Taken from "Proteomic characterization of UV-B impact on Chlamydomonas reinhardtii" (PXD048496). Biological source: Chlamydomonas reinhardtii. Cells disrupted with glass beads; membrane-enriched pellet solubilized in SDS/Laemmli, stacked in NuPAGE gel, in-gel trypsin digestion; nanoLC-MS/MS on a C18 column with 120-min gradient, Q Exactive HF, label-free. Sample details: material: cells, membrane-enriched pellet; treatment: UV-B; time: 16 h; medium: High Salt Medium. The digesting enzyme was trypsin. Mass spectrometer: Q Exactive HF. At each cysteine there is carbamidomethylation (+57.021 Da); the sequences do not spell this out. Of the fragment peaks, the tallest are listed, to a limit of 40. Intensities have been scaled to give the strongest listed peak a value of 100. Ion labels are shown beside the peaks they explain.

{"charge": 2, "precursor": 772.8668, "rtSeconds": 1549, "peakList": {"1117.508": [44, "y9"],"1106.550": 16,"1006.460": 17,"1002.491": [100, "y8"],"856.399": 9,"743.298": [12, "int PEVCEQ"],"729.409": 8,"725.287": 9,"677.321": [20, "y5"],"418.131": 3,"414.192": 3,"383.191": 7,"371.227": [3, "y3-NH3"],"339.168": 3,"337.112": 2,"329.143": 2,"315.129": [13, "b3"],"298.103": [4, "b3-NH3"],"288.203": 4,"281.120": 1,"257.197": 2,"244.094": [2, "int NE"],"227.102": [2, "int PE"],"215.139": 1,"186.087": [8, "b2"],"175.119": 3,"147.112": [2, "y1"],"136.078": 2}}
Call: ANELDPEVCEQLK - 0.99
PTMs: only the fixed ones
Calculated mass: 1543.7188 Da
Mass error: +0.1 ppm
Bond coverage: 6 of 12
Source protein: Calcium-transporting ATPase (CHLRE_09g388850v5, A0A2K3DDM4)
Protein's organism: Chlamydomonas reinhardtii
Residues whose order the peaks leave open: A1-N2, P6-V8, C9-L12